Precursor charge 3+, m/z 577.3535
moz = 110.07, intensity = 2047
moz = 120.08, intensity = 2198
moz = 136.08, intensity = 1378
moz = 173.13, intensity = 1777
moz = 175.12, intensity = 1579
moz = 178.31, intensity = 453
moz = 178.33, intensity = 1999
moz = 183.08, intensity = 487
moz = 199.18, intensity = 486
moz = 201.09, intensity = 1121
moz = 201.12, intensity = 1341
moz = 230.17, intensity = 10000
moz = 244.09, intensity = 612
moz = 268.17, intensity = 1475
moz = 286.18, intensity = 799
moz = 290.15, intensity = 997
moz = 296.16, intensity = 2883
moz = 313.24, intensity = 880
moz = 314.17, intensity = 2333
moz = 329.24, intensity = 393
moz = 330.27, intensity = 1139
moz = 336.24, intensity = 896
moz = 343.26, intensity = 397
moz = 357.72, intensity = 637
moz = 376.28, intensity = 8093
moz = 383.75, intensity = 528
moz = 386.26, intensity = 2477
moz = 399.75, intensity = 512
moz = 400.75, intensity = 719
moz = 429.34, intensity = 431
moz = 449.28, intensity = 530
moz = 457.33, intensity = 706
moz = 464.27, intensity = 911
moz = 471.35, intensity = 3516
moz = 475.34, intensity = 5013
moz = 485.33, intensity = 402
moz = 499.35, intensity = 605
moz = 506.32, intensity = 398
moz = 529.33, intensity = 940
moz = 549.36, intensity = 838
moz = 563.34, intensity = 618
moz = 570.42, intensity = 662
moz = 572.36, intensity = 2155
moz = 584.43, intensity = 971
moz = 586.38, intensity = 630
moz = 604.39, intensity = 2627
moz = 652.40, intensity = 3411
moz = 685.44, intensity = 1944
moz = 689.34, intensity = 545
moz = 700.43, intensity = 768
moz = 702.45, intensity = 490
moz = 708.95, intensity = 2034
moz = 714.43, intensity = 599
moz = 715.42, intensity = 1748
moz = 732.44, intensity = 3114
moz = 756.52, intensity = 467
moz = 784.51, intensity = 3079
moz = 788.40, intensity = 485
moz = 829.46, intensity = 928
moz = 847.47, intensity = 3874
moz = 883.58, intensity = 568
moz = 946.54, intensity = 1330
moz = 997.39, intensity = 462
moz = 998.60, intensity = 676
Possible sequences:
* (ac)-ASLLK(tmt)VDQEVK(tmt) | 99%
Modifications: acetylation on the N-terminus, a TMT 6/10/11-plex tag on K5 and a TMT 6/10/11-plex tag on K11; Formula: C72[13C]8H138N16[15N]2O23; Theoretical neutral mass: 1729.0391 Da; Precursor mass error: -0.3 ppm; From protein: Proteasome activator complex subunit 3 (PSME3, P61289); Neutral mass: 1729.039 Da; Order not shown by the fragments: A1-S2
Fragment matches:
moz = 110.07, intensity = 2047, ann = ?
moz = 120.08, intensity = 2198, ann = ?
moz = 136.08, intensity = 1378, ann = ?
moz = 173.13, intensity = 1777, ann = SL-CO internal
moz = 175.12, intensity = 1579, ann = ?
moz = 178.31, intensity = 453, ann = ?
moz = 178.33, intensity = 1999, ann = ?
moz = 183.08, intensity = 487, ann = b2-H2O
moz = 199.18, intensity = 486, ann = ?
moz = 201.09, intensity = 1121, ann = b2
moz = 201.12, intensity = 1341, ann = SL internal
moz = 230.17, intensity = 10000, ann = cleaved tag
moz = 244.09, intensity = 612, ann = DQ internal
moz = 268.17, intensity = 1475, ann = ?
moz = 286.18, intensity = 799, ann = a3
moz = 290.15, intensity = 997, ann = ?
moz = 296.16, intensity = 2883, ann = b3-H2O
moz = 313.24, intensity = 880, ann = ?
moz = 314.17, intensity = 2333, ann = b3
moz = 329.24, intensity = 393, ann = ?
moz = 330.27, intensity = 1139, ann = ?
moz = 336.24, intensity = 896, ann = ?
moz = 343.26, intensity = 397, ann = ?
moz = 357.72, intensity = 637, ann = y4-H2O(2+)
moz = 376.28, intensity = 8093, ann = y1
moz = 383.75, intensity = 528, ann = b5-H2O(2+)
moz = 386.26, intensity = 2477, ann = ?
moz = 399.75, intensity = 512, ann = ?
moz = 400.75, intensity = 719, ann = ?
moz = 429.34, intensity = 431, ann = ?
moz = 449.28, intensity = 530, ann = ?
moz = 457.33, intensity = 706, ann = y2-H2O
moz = 464.27, intensity = 911, ann = ?
moz = 471.35, intensity = 3516, ann = LK(tmt) internal
moz = 475.34, intensity = 5013, ann = y2
moz = 485.33, intensity = 402, ann = ?
moz = 499.35, intensity = 605, ann = ?
moz = 506.32, intensity = 398, ann = ?
moz = 529.33, intensity = 940, ann = ?
moz = 549.36, intensity = 838, ann = ?
moz = 563.34, intensity = 618, ann = ?
moz = 570.42, intensity = 662, ann = LK(tmt)V internal
moz = 572.36, intensity = 2155, ann = K(tmt)VD internal
moz = 584.43, intensity = 971, ann = LLK(tmt) internal
moz = 586.38, intensity = 630, ann = y3-H2O
moz = 604.39, intensity = 2627, ann = y3
moz = 652.40, intensity = 3411, ann = y7(2+)
moz = 685.44, intensity = 1944, ann = LK(tmt)VD internal
moz = 689.34, intensity = 545, ann = ?
moz = 700.43, intensity = 768, ann = y8-NH3(2+)
moz = 702.45, intensity = 490, ann = ?
moz = 708.95, intensity = 2034, ann = y8(2+)
moz = 714.43, intensity = 599, ann = y4-H2O
moz = 715.42, intensity = 1748, ann = y4-NH3
moz = 732.44, intensity = 3114, ann = y4
moz = 756.52, intensity = 467, ann = a5
moz = 784.51, intensity = 3079, ann = b5
moz = 788.40, intensity = 485, ann = ?
moz = 829.46, intensity = 928, ann = y5-H2O
moz = 847.47, intensity = 3874, ann = y5
moz = 883.58, intensity = 568, ann = b6
moz = 946.54, intensity = 1330, ann = y6
moz = 997.39, intensity = 462, ann = ?
moz = 998.60, intensity = 676, ann = b7

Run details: This one is from Homo sapiens. Sample details: material: cultured cells. Proteins were digested with trypsin. Spectra were recorded on Orbitrap Fusion Lumos using HCD fragmentation.